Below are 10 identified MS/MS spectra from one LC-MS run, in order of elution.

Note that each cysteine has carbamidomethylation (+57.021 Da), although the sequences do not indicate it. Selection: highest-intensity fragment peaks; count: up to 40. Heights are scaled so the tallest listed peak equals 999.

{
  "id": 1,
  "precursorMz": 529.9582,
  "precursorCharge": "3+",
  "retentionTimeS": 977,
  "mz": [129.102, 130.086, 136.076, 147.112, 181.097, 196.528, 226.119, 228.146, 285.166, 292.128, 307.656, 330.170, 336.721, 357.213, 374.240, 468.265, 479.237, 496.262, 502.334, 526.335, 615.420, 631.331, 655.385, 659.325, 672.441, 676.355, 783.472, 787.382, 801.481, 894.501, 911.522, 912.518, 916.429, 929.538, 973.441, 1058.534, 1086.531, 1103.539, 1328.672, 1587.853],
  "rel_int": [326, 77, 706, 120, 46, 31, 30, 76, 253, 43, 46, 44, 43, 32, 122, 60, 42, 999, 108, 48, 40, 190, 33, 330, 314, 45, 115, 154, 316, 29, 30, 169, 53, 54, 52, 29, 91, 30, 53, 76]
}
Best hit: RAGPNYQEGLKNLK (0.99)
Marked peaks:
y1-H2O: 129.10
y1-NH3: 130.09
Y immonium: 136.08
y1: 147.11
internal-AGP: 226.12
b2: 228.15
b3: 285.17
internal-YQ: 292.13
b6 2+: 330.17
y6 2+: 336.72
y3-NH3: 357.21
y3: 374.24
a5: 468.27
b5-NH3: 479.24
b5: 496.26
y4: 502.33
y5: 615.42
a6: 631.33
b6: 659.33
y6: 672.44
y7-H2O: 783.47
b7: 787.38
y7: 801.48
y8-H2O: 911.52
y8-NH3: 912.52
b8: 916.43
y8: 929.54
b9: 973.44
a10: 1058.53
b10: 1086.53
b12: 1328.67
p: 1587.85

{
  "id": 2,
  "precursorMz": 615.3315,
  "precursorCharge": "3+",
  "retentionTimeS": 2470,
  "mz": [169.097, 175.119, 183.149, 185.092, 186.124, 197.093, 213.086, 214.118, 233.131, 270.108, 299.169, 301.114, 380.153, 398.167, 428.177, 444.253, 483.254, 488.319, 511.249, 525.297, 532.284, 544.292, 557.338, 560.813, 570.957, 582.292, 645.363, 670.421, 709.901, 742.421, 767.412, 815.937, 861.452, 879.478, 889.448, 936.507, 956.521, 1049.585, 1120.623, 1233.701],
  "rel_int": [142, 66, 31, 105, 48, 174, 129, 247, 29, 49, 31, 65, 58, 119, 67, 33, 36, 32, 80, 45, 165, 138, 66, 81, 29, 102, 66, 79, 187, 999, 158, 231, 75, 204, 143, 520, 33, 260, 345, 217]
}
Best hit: VNPDGGAIALGHPLGATGAR (0.99)
Marked peaks:
y1: 175.12
internal-PD-CO: 185.09
a2: 186.12
b2-NH3: 197.09
internal-PD: 213.09
b2: 214.12
internal-PDG: 270.11
internal-GGAI: 299.17
internal-DGGA: 301.11
internal-PDGGA: 398.17
internal-PDGGAI: 511.25
y11 2+: 525.30
y6: 532.28
y18 3+: 544.29
y12 2+: 560.81
y7: 645.36
y16 2+: 709.90
y8: 742.42
y17 2+: 767.41
y18 2+: 815.94
y9: 879.48
y10: 936.51
y11: 1049.59
y12: 1120.62
y13: 1233.70

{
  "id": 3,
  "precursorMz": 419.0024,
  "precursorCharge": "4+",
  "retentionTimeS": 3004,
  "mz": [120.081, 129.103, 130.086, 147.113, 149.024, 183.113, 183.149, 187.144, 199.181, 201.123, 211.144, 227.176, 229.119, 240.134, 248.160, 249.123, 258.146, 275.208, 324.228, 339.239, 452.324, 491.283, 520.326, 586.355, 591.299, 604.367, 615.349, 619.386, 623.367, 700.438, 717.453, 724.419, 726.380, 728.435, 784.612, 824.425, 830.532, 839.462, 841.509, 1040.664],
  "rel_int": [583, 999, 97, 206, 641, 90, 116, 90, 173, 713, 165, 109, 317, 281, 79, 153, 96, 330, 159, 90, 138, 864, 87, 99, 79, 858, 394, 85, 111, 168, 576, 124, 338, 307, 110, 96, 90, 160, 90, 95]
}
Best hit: VEFEKPLILLSEKK (0.99)
Marked peaks:
F immonium: 120.08
y1-H2O: 129.10
y1-NH3: 130.09
y1: 147.11
internal-PL-CO: 183.15
internal-LI-CO: 199.18
a2: 201.12
internal-PL: 211.14
internal-LI: 227.18
b2: 229.12
internal-EK-H2O: 240.13
internal-EK: 258.15
y2: 275.21
internal-PLI: 324.23
internal-KPL: 339.24
internal-KPLI: 452.32
y4: 491.28
y5-H2O: 586.36
y5: 604.37
y6: 717.45
y7: 830.53
y9: 1040.66

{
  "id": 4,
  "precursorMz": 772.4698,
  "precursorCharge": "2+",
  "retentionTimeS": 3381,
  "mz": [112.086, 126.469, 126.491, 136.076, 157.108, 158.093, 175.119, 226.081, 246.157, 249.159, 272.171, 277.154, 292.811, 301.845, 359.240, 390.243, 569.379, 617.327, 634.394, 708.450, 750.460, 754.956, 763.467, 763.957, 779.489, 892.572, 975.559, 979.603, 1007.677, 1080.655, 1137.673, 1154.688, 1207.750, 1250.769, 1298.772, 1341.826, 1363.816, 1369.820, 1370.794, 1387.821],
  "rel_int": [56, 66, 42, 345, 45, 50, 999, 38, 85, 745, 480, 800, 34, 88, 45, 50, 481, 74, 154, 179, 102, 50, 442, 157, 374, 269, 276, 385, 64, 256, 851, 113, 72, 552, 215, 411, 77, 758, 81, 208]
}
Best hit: YLLGTSLARPIIAR (0.90)
Marked peaks:
R-NH3 immonium: 112.09
Y immonium: 136.08
y1-H2O: 157.11
y1-NH3: 158.09
y1: 175.12
y2: 246.16
a2: 249.16
b2: 277.15
y3: 359.24
b3: 390.24
y5: 569.38
b6-H2O: 617.33
y12 2+: 634.39
y6-NH3: 708.45
p-H2O 2+: 763.47
p-NH3 2+: 763.96
y7-NH3: 779.49
y8-NH3: 892.57
b9: 975.56
y9-NH3: 979.60
y10-NH3: 1080.66
y11-NH3: 1137.67
y11: 1154.69
y12-NH3: 1250.77
b12: 1298.77
a13: 1341.83
y13-NH3: 1363.82
b13: 1369.82

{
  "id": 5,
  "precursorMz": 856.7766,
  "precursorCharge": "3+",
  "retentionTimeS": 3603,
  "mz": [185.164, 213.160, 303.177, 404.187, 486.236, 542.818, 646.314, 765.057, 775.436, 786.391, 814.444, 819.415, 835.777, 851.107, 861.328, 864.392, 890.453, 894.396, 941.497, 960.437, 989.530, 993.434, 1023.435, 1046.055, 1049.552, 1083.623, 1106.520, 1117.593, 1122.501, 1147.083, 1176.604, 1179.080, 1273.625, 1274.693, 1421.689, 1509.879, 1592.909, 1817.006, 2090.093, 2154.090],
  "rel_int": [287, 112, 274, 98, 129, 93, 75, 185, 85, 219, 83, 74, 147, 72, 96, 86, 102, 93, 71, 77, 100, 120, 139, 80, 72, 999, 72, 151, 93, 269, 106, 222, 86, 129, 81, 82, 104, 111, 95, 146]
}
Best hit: LVSDGTDSHM[Oxidation]VLVDLRPLSVDGAR (0.90)
Marked peaks:
a2: 185.16
b2: 213.16
y3: 303.18
y8: 814.44
p-NH3 3+: 851.11
b9-H2O: 894.40
y10: 1083.62
b14-CH4SO: 1421.69
y14: 1509.88
y15-CH4SO: 1592.91
y17-CH4SO: 1817.01
y20-CH4SO: 2090.09
y20: 2154.09

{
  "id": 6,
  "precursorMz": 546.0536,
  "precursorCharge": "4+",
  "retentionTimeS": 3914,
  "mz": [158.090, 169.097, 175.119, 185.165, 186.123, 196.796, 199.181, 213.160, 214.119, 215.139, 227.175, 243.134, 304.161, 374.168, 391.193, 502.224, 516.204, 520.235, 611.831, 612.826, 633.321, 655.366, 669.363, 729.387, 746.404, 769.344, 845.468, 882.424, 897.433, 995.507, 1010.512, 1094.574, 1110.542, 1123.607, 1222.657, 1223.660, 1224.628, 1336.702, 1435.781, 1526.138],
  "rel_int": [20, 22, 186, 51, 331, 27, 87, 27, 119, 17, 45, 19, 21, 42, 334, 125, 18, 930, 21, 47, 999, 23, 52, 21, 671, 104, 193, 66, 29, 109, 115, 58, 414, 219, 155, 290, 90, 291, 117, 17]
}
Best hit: NVKGPVREDDILVLLESER (0.99)
Marked peaks:
y1-NH3: 158.09
y1: 175.12
internal-LV-CO: 185.17
a2: 186.12
internal-IL-CO: 199.18
internal-LV: 213.16
b2: 214.12
internal-LE-CO: 215.14
internal-IL: 227.18
internal-LE: 243.13
y2: 304.16
y3-NH3: 374.17
y3: 391.19
y4-H2O: 502.22
internal-REDD: 516.20
y4: 520.24
y5: 633.32
y6-NH3: 729.39
y6: 746.40
y7: 845.47
b9: 995.51
b10: 1110.54
b12: 1336.70
b13: 1435.78

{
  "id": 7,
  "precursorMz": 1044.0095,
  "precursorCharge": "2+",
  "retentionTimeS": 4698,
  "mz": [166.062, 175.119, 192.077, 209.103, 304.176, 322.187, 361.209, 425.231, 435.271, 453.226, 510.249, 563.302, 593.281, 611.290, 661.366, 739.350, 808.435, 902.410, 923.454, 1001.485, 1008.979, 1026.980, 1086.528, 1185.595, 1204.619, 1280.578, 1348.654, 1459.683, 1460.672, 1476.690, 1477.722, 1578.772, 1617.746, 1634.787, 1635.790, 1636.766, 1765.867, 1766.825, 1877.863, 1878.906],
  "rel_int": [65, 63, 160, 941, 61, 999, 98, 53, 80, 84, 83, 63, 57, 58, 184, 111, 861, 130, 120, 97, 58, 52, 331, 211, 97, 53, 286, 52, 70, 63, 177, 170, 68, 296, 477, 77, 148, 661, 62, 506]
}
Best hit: AHLMGTQYVYDFPELFR (0.95)
Marked peaks:
y1: 175.12
b2: 209.10
b3-H2O: 304.18
b3: 322.19
a4: 425.23
y3: 435.27
b4: 453.23
b5: 510.25
b6-H2O: 593.28
b6: 611.29
y5: 661.37
b7: 739.35
y6: 808.44
b8: 902.41
y7: 923.45
b9: 1001.49
y8: 1086.53
y9: 1185.60
y10: 1348.65
y11-NH3: 1459.68
y13-NH3: 1617.75
y13: 1634.79
y13 13C: 1635.79
y15: 1878.91

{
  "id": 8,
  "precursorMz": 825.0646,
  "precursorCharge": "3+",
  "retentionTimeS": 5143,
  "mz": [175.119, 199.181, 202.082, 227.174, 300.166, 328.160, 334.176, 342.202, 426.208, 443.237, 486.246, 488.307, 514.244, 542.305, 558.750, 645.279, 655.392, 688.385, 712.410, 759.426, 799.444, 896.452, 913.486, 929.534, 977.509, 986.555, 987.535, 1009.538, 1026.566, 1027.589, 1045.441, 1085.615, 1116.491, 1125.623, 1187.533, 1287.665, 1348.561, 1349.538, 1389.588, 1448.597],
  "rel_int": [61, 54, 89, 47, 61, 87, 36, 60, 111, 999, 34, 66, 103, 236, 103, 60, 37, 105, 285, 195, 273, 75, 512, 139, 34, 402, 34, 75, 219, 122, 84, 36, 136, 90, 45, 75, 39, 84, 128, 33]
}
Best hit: GAAGAWMMNGCLQVLNSGLVPGNR (0.99)
Marked peaks:
y1: 175.12
internal-NS: 202.08
a5: 300.17
b5: 328.16
y4-NH3: 426.21
y4: 443.24
a6: 486.25
b6: 514.24
y5: 542.31
b7: 645.28
y6: 655.39
y7: 712.41
y8: 799.44
y9-NH3: 896.45
y9: 913.49
y10-NH3: 1009.54
y10: 1026.57
b13: 1348.56

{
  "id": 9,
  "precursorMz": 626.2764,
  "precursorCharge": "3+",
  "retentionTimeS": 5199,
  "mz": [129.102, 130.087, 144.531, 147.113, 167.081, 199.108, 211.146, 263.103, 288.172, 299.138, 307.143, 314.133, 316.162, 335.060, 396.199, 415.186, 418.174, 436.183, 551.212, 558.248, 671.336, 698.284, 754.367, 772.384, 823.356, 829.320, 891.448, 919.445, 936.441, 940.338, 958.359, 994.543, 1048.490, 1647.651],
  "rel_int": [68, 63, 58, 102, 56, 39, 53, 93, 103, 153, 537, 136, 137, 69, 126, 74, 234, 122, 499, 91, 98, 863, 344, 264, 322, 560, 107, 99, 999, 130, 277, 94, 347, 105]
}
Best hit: LPFPTDTFEMFDECK (0.99)
Marked peaks:
y1-H2O: 129.10
y1-NH3: 130.09
y1: 147.11
internal-PT: 199.11
b2: 211.15
internal-FD: 263.10
y2: 307.14
internal-PTD: 314.13
y3-H2O: 418.17
y3: 436.18
y4: 551.21
b6: 671.34
y5: 698.28
b7-H2O: 754.37
b7: 772.38
y6: 829.32
b8: 919.45
y7-H2O: 940.34
y7: 958.36
b9: 1048.49

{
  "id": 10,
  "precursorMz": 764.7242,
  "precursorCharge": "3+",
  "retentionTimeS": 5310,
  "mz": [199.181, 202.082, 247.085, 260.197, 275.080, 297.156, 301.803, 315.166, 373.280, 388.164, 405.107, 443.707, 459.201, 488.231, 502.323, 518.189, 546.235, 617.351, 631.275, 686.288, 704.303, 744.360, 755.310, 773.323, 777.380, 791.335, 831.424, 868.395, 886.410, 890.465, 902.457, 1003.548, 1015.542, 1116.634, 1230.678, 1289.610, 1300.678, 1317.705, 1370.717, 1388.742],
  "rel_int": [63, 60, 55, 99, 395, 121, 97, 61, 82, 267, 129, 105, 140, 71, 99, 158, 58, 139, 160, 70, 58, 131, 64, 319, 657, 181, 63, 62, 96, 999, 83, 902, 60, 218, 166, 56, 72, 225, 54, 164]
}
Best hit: NCIASSASIASNLLLCDELLK (0.99)
Marked peaks:
internal-SN: 202.08
a2: 247.09
y2: 260.20
b2: 275.08
internal-SNL-H2O: 297.16
internal-SNL: 315.17
y3: 373.28
b3: 388.16
internal-CDE: 405.11
b4: 459.20
y4: 502.32
internal-LCDE: 518.19
b5: 546.24
y5: 617.35
b7-H2O: 686.29
b7: 704.30
b8-H2O: 773.32
y6: 777.38
b8: 791.34
b9-H2O: 886.41
y7: 890.47
y8: 1003.55
y9: 1116.63
y10: 1230.68
b13: 1289.61
y11-NH3: 1300.68
y11: 1317.71
y12: 1388.74

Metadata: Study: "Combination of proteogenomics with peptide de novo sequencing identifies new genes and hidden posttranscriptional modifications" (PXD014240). Material from Sordaria macrospora was analysed. Conditions of this sample: strain: R19027 (wild type); genotype: wild type; genome: PRJNA391581; material: mycelium; time: 7 days; medium: BMM liquid medium; method: trypsin digestion, pH 8. The digesting enzyme was trypsin.